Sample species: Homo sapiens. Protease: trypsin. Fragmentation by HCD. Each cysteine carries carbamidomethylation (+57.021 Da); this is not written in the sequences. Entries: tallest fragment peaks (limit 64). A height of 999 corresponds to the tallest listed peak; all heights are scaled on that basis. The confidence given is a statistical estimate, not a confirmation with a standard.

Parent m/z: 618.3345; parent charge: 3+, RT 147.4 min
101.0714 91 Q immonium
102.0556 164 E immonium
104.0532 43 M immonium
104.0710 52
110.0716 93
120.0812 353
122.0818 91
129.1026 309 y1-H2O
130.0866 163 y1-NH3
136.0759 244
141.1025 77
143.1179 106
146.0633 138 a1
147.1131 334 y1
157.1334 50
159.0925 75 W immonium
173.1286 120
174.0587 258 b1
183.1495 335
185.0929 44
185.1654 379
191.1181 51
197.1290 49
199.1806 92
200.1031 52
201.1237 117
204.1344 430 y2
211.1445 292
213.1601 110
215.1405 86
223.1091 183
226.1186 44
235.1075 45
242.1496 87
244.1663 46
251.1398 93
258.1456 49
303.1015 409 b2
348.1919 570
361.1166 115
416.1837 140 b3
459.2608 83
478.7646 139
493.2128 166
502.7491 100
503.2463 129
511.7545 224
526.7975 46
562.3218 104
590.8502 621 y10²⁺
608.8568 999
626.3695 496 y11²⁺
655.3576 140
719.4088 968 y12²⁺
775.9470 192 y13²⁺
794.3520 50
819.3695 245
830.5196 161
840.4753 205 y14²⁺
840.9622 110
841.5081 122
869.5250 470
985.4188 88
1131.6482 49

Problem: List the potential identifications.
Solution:
  (ac)-MELWAPQRLPQTRGK	secure

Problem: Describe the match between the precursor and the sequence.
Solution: m/z calculated: 618.3332. Resulting error: +2.1 ppm.

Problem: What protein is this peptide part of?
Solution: Protein transport protein Sec16B (SEC16B, Q96JE7), residues 1 to 15.

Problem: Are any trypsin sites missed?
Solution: The number of missed sites is 2: after R8 and R13.